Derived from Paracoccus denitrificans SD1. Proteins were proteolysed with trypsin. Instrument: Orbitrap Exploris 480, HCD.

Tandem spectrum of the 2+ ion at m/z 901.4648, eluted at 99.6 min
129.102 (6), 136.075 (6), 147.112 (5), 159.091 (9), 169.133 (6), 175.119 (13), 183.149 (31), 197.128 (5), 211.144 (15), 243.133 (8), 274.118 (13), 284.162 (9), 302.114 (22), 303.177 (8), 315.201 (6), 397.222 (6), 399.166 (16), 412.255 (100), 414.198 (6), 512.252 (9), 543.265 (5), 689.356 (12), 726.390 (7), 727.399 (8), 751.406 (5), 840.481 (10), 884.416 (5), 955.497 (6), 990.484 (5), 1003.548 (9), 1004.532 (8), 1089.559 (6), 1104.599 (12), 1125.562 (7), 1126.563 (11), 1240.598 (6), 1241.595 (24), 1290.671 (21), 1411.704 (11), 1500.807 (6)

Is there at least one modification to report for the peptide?
Modifications to report: none.

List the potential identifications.
DWPIWTYSELVPPAK - almost certain, 99%

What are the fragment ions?
y(1) 147.112
y(3) 315.201
y(4) 412.255
y(8) 840.481
y(9) 1003.548
y(10) 1104.599
y(11) 1290.671
y(13) 1500.807
b(2) 302.114
b(3) 399.166
b(4) 512.252
y(1)-H2O 129.102
a(2) 274.118
internal VP-CO 169.133
internal PI-CO 183.149
internal VP 197.128
internal PI 211.144
internal EL 243.133
internal WPI 397.222
imm. Y 136.075
imm. W 159.091